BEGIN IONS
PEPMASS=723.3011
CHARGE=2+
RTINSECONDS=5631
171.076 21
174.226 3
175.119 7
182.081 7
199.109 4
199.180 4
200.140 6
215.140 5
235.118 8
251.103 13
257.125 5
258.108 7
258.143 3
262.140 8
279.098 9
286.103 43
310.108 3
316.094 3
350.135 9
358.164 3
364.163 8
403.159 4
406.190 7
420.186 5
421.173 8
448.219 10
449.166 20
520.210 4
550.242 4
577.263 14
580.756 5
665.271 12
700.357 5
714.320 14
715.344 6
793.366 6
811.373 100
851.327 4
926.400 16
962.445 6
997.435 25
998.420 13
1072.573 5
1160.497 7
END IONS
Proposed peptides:
* (+27.99)-AADYADPHEWDK 90%
Modified residues: formylation on the N-terminus
Calculated monoisotopic mass: 1444.5895 Da
Explained intensity: 79%
Bond coverage: 9 of 11
Protein match: Pyruvate carboxylase c-terminal domain (pycA, O67484)
Protein positions: 426-437
Species: Aquifex aeolicus
Residues the ladder does not order: A1-A2, D11-K12
Fragment annotation:
mz,ion
262.14,y2+
448.22,y3+
577.26,y4+
714.32,y5+
811.37,y6+
406.19,y6++
926.40,y7+
997.44,y8+
1160.50,y9+
580.76,y9++
171.08,b2+
286.10,b3+
449.17,b4+
793.37,y6-H2O+
665.27,y11-NH3++
851.33,b8-H2O+
258.11,a3+
421.17,a4+
235.12,int. PH
251.10,int. DY-CO
279.10,int. DY
350.14,int. ADY
364.16,int. PHE
550.24,int. PHEW

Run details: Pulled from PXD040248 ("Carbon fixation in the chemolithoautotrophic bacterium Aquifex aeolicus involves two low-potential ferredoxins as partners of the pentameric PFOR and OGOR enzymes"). Source species: Aquifex aeolicus. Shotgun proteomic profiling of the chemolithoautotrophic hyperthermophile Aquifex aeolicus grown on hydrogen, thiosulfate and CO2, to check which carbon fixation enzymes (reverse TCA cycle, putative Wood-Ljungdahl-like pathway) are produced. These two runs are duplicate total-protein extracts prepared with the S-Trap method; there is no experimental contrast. Recorded for this sample: strain: VF5; material: cells; medium: SME mineral medium with thiosulfate under H2/CO2; time: late exponential phase; extract: total protein extract (5% SDS), S-Trap digestion. The peptides come from proteins digested with trypsin. Run on Q Exactive, fragmented with HCD.